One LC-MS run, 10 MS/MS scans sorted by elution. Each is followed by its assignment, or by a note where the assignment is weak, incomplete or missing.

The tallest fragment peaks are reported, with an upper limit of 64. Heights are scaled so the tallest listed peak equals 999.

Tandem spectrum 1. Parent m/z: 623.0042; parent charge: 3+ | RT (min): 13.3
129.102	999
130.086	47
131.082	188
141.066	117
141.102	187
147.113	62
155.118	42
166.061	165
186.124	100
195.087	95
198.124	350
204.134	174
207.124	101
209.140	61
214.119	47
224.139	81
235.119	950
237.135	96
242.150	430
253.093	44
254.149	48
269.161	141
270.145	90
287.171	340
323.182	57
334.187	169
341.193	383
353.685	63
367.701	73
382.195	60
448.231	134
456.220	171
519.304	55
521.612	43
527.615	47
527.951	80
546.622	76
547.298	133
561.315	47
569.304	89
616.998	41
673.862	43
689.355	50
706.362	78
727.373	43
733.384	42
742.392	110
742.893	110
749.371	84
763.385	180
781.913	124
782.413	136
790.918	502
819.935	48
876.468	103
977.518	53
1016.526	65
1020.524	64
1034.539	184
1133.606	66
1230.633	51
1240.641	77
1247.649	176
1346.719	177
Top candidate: TK[Carbamidomethyl]PHVNVGTIGHIDHGK
Confidence in the match: 40%
Lower-ranked matches: [Carbamidomethyl]-TKPHVNVGTIGHIDHGK (30%)
These differ only in where the modification sits.
Observed mass: 1865.991 Da
Peak assignments (best match):
- 129.102: y1-H2O+
- 235.119: int. PH
- 790.918: y15++
- 341.193: y3+
- 287.171: b2+
- 1034.539: y10+
- 763.385: y7+
- 1346.719: y13+
- 1247.649: y12+
- 204.134: y2+
- 456.220: y4+
- 334.187: int. PHV
- 269.161: b2-H2O+
- 782.413: y15-H2O++ iso1
- 448.231: int. PHVN
- 547.298: int. PHVNV
- 781.913: y15-H2O++
- 742.893: y14++ iso1
- 742.392: y14++
- 876.468: y8+
- 207.124: int. PH-CO
- 186.124: y2-H2O+
- 237.135: int. HV
- 195.087: int. GH
- 270.145: b2-NH3+
- 569.304: y5+
- 527.951: y15+++ iso1
- 706.362: y6+
- 367.701: b6++
- 1133.606: y11+
- 1016.526: y10-H2O+
- 353.685: y6++
- 147.113: y1+
- 209.140: int. HV-CO
- 382.195: y7++
- 323.182: y3-H2O+
- 519.304: int. K[Carbamidomethyl]PHV
- 977.518: y9+
- 1230.633: y12-NH3+
- 130.086: y1-NH3+
- 527.615: y15+++
- 214.119: int. VN
- 253.093: int. DH
- 673.862: y13++
- 733.384: y14-H2O++
- 616.998: p-H2O+++

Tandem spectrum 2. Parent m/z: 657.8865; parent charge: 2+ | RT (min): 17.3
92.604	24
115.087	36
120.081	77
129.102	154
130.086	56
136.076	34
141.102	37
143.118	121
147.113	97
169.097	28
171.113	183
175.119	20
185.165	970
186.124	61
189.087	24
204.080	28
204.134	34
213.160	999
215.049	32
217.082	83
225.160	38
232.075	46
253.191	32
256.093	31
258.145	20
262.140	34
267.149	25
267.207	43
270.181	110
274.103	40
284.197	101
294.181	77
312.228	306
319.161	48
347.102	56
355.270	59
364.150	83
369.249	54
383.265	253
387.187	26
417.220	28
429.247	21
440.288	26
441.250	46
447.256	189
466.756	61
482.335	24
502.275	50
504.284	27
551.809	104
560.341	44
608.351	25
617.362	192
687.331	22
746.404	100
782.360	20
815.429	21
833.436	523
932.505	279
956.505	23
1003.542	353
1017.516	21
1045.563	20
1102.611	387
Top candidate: VIVAVSEGIK[Carbamidomethyl]DK
Confidence in the match: 55%
Lower-ranked matches: VIVAVSEGIKD[Carbamidomethyl]K (15%)
These differ only in where the modification sits.
Observed mass: 1313.758 Da
Peak assignments (best match):
- 213.160: b2+
- 185.165: a2+
- 833.436: y7+
- 1102.611: y10+
- 1003.542: y9+
- 312.228: b3+
- 932.505: y8+
- 383.265: b4+
- 617.362: y5+
- 447.256: y3+
- 171.113: int. VA
- 129.102: y1-H2O+
- 143.118: int. VA-CO
- 270.181: int. VAV
- 551.809: y10++
- 284.197: int. IVA
- 746.404: y6+
- 147.113: y1+
- 217.082: int. SE
- 466.756: y8++
- 355.270: a4+
- 130.086: y1-NH3+
- 502.275: y9++
- 560.341: y4+
- 274.103: int. SEG
- 262.140: y2+
- 256.093: int. SEG-H2O
- 417.220: y7++
- 387.187: int. AVSE
- 608.351: y11++
- 482.335: b5+
- 189.087: int. SE-CO
- 815.429: y7-H2O+
- 429.247: y3-H2O+
- 258.145: int. AVS

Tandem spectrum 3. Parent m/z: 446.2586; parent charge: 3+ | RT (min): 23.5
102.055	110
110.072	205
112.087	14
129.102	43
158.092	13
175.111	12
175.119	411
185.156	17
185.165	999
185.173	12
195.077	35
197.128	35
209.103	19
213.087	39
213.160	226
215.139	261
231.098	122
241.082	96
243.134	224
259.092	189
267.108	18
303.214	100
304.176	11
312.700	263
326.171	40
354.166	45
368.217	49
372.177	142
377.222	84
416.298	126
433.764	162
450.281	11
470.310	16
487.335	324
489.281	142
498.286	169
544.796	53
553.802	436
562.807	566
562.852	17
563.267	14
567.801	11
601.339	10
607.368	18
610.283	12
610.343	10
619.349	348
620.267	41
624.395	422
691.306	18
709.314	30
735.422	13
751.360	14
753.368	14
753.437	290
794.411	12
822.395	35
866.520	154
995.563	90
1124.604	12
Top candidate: VLEELEHALKR
Confidence in the match: 99%
Formula: C59H101N17O18; Calculated mass: 1335.7510 Da; Explained intensity: 93%; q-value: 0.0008; Species: Acetivibrio thermocellus; Observed mass: 1335.754 Da
Peak assignments:
- 185.165: a2+
- 562.807: y9++
- 553.802: y9-H2O++
- 624.395: y5+
- 175.119: y1+
- 619.349: y10++
- 487.335: y4+
- 753.437: y6+
- 312.700: y5++
- 215.139: int. LE-CO
- 213.160: b2+
- 243.134: int. LE
- 110.072: immonium H
- 259.092: int. EE
- 498.286: y8++
- 433.764: y7++
- 866.520: y7+
- 372.177: int. LEE
- 489.281: y8-H2O++
- 416.298: y3+
- 231.098: int. EE-CO
- 102.055: immonium E
- 303.214: y2+
- 241.082: int. EE-H2O
- 995.563: y8+
- 377.222: y6++
- 368.217: y6-H2O++
- 354.166: int. LEE-H2O
- 209.103: int. HA
- 267.108: int. EH
- 607.368: y5-NH3+
- 470.310: y4-NH3+
- 112.087: immonium R-NH3
- 735.422: y6-H2O+
- 158.092: y1-NH3+
- 1124.604: y9+
- 450.281: int. HALK
- 610.343: y10-H2O++

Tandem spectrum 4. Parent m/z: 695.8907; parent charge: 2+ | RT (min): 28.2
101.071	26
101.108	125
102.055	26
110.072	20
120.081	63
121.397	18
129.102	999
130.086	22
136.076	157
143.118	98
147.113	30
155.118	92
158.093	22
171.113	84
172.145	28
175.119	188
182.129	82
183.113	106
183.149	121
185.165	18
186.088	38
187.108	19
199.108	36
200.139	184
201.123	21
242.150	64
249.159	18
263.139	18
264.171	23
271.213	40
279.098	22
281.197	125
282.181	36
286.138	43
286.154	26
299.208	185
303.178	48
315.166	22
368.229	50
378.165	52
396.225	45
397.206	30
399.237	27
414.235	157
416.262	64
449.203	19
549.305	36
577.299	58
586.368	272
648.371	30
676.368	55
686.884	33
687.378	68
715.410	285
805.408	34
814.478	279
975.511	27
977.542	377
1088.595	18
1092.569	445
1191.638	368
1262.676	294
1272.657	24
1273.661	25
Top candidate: KAVDYVEGILQR
Confidence in the match: 99%
Formula: C62H103N17O19; Calculated mass: 1389.7616 Da; Explained intensity: 74%; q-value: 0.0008; Species: Tepidimicrobium xylanilyticum; Observed mass: 1389.767 Da
Peak assignments:
- 1092.569: y9+
- 977.542: y8+
- 1191.638: y10+
- 1262.676: y11+
- 715.410: y6+
- 814.478: y7+
- 586.368: y5+
- 175.119: y1+
- 299.208: b3+
- 200.139: b2+
- 136.076: immonium Y
- 414.235: b4+
- 281.197: b3-H2O+
- 101.108: a1+
- 183.113: b2-NH3+
- 143.118: int. AV-CO
- 171.113: int. AV
- 182.129: b2-H2O+
- 687.378: p-NH3++
- 416.262: y3+
- 242.150: int. LQ
- 577.299: b5+
- 676.368: b6+
- 378.165: int. VDY
- 303.178: y2+
- 396.225: b4-H2O+
- 286.138: int. AVD
- 271.213: a3+
- 282.181: b3-NH3+
- 549.305: a5+
- 805.408: b7+
- 686.884: p-H2O++
- 648.371: a6+
- 397.206: b4-NH3+
- 172.145: a2+
- 975.511: b9+
- 399.237: y3-NH3+
- 102.055: immonium E
- 286.154: y2-NH3+
- 101.071: immonium Q
- 158.093: y1-NH3+
- 279.098: int. DY
- 449.203: int. AVDY
- 1088.595: b10+
- 263.139: int. YV

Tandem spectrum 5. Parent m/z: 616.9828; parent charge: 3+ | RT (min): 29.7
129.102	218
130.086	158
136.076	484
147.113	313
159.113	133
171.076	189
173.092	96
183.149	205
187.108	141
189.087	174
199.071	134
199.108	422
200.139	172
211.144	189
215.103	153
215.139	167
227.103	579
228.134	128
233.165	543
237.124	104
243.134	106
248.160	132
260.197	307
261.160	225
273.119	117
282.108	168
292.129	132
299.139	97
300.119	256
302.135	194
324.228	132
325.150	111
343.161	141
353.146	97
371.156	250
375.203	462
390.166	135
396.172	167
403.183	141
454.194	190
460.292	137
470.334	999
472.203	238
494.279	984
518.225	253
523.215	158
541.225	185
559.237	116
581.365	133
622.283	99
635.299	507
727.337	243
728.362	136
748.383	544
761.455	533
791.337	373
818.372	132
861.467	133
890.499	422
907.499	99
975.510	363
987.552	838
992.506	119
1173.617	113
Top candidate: ESTATSVDAPEYQPILK
Confidence in the match: 99%
Formula: C81H129N19O30; Calculated mass: 1847.9153 Da; Explained intensity: 63%; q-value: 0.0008; Species: Acetivibrio thermocellus; Observed mass: 1847.927 Da
Peak assignments:
- 470.334: y4+
- 494.279: y8++
- 987.552: y8+
- 227.103: int. PE
- 761.455: y6+
- 136.076: immonium Y
- 199.108: int. PE-CO
- 890.499: y7+
- 791.337: b8+
- 147.113: y1+
- 260.197: y2+
- 300.119: b3-H2O+
- 518.225: int. PEYQ
- 371.156: b4-H2O+
- 472.203: b5-H2O+
- 129.102: y1-H2O+
- 183.149: int. PI-CO
- 302.135: int. SVD
- 211.144: int. PI
- 189.087: a2+
- 130.086: y1-NH3+
- 215.103: int. VD
- 187.108: int. SV
- 403.183: int. TSVD
- 728.362: int. PEYQPI
- 390.166: int. PEY
- 199.071: b2-H2O+
- 581.365: y5-NH3+
- 159.113: int. SV-CO
- 324.228: int. PIL
- 292.129: int. YQ
- 559.237: b6-H2O+
- 1173.617: y10+
- 173.092: int. TA

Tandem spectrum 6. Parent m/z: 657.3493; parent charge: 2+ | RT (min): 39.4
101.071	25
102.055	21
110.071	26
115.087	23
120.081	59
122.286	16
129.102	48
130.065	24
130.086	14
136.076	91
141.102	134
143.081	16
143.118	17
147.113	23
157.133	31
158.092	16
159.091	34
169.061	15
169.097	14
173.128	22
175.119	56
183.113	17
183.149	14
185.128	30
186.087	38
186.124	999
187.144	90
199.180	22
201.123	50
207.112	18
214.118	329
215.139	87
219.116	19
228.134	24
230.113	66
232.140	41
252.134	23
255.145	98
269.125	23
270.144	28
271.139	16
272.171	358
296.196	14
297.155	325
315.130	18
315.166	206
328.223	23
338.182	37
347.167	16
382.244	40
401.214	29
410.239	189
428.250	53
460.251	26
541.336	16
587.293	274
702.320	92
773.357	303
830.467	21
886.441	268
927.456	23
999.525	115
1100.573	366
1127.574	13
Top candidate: [Carbamidomethyl]-GVTLIADWEPR
Confidence in the match: 65%
Observed mass: 1312.684 Da
Peak assignments:
- 186.124: a2+
- 1100.573: y9+
- 272.171: y2+
- 214.118: b2+
- 297.155: b3-H2O+
- 773.357: y6+
- 587.293: y4+
- 886.441: y7+
- 315.166: b3+
- 410.239: b4-H2O+
- 999.525: y8+
- 255.145: y2-NH3+
- 702.320: y5+
- 187.144: int. TL-CO
- 215.139: int. TL
- 175.119: y1+
- 428.250: b4+
- 201.123: int. VT
- 159.091: immonium W
- 157.133: int. IA-CO
- 185.128: int. IA
- 401.214: y3+
- 328.223: int. TLI
- 173.128: int. VT-CO
- 102.055: immonium E
- 183.113: int. VT-H2O
- 158.092: y1-NH3+
- 541.336: b5+

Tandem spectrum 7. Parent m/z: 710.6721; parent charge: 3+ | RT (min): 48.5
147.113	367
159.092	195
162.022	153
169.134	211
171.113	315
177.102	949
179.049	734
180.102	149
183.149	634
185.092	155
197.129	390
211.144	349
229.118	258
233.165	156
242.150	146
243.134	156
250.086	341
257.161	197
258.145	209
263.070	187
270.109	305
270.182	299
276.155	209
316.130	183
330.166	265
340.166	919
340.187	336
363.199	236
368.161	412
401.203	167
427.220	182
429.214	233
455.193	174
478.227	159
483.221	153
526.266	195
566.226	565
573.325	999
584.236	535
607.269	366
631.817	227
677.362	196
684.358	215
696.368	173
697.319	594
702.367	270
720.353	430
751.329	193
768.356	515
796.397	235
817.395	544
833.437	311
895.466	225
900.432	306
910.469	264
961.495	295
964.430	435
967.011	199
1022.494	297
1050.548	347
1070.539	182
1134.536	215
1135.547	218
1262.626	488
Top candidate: [Carbamidomethyl]-FYSELAVEGLM[Oxidation]DEPSLEK
Confidence in the match: 75%
Observed mass: 2128.994 Da
Peak assignments:
- 573.325: y5+
- 177.102: a1+
- 340.166: a2+
- 697.319: b5+
- 566.226: b4-H2O+
- 817.395: y7+
- 584.236: b4+
- 768.356: b6+
- 964.430: y8+
- 368.161: b2+
- 147.113: y1+
- 900.432: y8-CH4SO+
- 702.367: y6+
- 330.166: int. SEL
- 1135.547: y10+ iso1
- 684.358: y6-H2O+
- 1134.536: y10+
- 258.145: y2-H2O+
- 276.155: y2+
- 1070.539: y10-CH4SO+
- 427.220: int. EPSL
- 455.193: b3+
- 401.203: int. SELA

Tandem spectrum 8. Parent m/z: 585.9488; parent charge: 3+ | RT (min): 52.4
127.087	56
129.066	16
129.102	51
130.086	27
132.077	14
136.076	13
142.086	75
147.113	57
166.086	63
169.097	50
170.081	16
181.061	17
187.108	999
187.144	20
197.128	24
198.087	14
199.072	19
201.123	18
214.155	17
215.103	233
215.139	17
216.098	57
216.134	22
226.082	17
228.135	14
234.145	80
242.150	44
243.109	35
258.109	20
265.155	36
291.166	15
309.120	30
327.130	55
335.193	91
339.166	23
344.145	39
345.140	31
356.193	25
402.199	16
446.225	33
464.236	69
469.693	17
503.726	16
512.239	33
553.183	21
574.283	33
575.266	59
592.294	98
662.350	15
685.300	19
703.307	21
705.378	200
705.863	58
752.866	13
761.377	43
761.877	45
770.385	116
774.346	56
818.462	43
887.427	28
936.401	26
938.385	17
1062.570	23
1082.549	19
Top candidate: DVESQINQILQETSK + an aluminium ion in place of three protons (+23.958 Da) (site open)
Confidence in the match: 90%
Species: Acetivibrio thermocellus; Observed mass: 1754.825 Da
Peak assignments:
- 187.108: a2+
- 215.103: b2+
- 705.378: y6+
- 592.294: y5+
- 335.193: y3+
- 234.145: y2+
- 464.236: y4+
- 575.266: y5-NH3+
- 216.098: int. SQ
- 147.113: y1+
- 129.102: y1-H2O+
- 242.150: int. QI
- 818.462: y7+
- 243.109: int. NQ
- 574.283: y5-H2O+
- 446.225: y4-H2O+
- 130.086: y1-NH3+
- 356.193: int. QIN
- 216.134: y2-H2O+
- 258.109: int. QE
- 938.385: b8+
- 214.155: int. QI-CO
- 228.135: int. IN
- 198.087: int. SQ-H2O

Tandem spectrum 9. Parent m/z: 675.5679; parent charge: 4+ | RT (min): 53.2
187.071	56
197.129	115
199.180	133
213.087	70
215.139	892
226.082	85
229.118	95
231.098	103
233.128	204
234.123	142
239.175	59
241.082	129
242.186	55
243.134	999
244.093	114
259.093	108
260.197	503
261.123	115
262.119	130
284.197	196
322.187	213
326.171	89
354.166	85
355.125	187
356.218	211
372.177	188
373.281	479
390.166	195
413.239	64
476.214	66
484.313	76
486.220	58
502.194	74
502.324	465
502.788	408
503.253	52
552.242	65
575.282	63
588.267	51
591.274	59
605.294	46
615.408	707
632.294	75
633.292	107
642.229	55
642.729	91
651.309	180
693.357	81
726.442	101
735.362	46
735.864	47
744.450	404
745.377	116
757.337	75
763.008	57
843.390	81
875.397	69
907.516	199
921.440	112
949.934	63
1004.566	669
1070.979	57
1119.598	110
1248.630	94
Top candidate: GILEENFFDM[Oxidation]SKEDPYELELLK, carrying an aluminium ion in place of three protons (+23.958 Da) at an undetermined site
Confidence in the match: 90%
Species: Acetivibrio thermocellus; Observed mass: 2698.242 Da
Peak assignments:
- 243.134: int. LE
- 215.139: int. LE-CO
- 615.408: y5+
- 1004.566: y8+
- 260.197: y2+
- 373.281: y3+
- 502.324: y4+
- 502.788: y8++
- 744.450: y6+
- 356.218: int. ILE
- 233.128: int. PY-CO
- 907.516: y7+
- 284.197: b3+
- 390.166: int. PYE
- 372.177: int. LEE
- 234.123: int. NF-CO
- 262.119: int. NF
- 241.082: int. EE-H2O
- 745.377: int. PYELEL
- 261.123: int. PY
- 244.093: int. EN
- 1119.598: y9+
- 259.093: int. EE
- 231.098: int. EE-CO
- 726.442: y6-H2O+
- 1248.630: y10+
- 354.166: int. LEE-H2O
- 226.082: int. EN-H2O
- 484.313: y4-H2O+
- 632.294: int. PYELE
- 213.087: int. DP
- 875.397: y14++
- 413.239: b4+
- 486.220: int. LEEN
- 763.008: y18+++
- 1070.979: y17-NH3++
- 242.186: y2-H2O+
- 503.253: int. PYEL

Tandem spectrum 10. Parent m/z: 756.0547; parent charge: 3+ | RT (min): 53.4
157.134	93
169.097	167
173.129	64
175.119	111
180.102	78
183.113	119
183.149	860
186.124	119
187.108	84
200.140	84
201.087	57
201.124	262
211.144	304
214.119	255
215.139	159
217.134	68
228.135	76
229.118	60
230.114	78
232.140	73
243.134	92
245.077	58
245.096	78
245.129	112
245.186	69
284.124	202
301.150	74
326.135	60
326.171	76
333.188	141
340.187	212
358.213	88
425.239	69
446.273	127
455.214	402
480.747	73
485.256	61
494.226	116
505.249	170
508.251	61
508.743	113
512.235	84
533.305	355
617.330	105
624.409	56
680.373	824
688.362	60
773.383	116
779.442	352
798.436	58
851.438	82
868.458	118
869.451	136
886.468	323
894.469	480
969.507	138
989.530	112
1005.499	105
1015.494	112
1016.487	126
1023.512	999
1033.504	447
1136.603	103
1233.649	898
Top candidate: EVDK[Carbamidomethyl]PFLM[Oxidation]PIEDVFSITGR
Confidence in the match: 70%
Observed mass: 2265.142 Da
Peak assignments:
- 1023.512: y9+
- 1233.649: y11+
- 183.149: int. PI-CO
- 680.373: y6+
- 894.469: y8+
- 1033.504: b8+
- 455.214: int. PIED
- 533.305: y5+
- 779.442: y7+
- 886.468: b7+
- 211.144: int. PI
- 201.124: a2+
- 340.187: int. PIE
- 505.249: int. PFLM[Oxidation]
- 215.139: int. IT
- 333.188: y3+
- 969.507: b8-CH4SO+
- 869.451: y15++
- 446.273: y4+
- 868.458: b7-H2O+
- 773.383: b6+
- 508.743: b8-NH3++
- 245.129: int. PF
- 1015.494: b8-H2O+
- 175.119: y1+
- 1005.499: y9-H2O+
- 617.330: y11++
- 1136.603: y10+
- 243.134: int. IE
- 358.213: int. PFL
- 512.235: b4-NH3+
- 245.096: int. M[Oxidation]P
- 301.150: int. DK[Carbamidomethyl]
- 232.140: y2+
- 217.134: int. PF-CO
- 508.251: b8-H2O++
- 229.118: b2+
- 326.135: b3-H2O+
- 245.077: int. ED

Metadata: Sample conditions: organism: SEM1b microbial consortium (Ruminiclostridium thermocellum, Coprothermobacter proteolyticus, Methanothermobacter thermautotrophicus and others); material: cells from culture; medium: spruce cellulose medium; time: 38 h. Enzymatic digestion was performed using trypsin. Fragment spectra were generated by HCD and measured on Q Exactive.